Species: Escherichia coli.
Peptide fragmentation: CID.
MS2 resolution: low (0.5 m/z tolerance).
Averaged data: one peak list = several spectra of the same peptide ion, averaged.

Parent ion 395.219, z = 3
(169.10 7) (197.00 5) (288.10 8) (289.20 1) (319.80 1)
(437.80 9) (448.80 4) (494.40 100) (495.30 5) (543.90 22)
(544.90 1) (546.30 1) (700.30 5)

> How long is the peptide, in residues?
Peptide length = 10 residues.

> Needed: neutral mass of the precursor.
1182.635 Da, where the mass equals 3 times (m/z − 1.00728).

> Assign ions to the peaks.
288.10: y2 +IR
546.30: y4 +EE
437.80: y7²⁺ +GRD
494.40: y8²⁺ +I
543.90: y9²⁺ +V
197.00: b2 +PV
448.80: b8²⁺
169.10: a2

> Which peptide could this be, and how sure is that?
PVIGRDEEIR
Confidence: very high
Lower-ranked matches: none

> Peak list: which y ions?
y2, y4, y7, y8 and y9.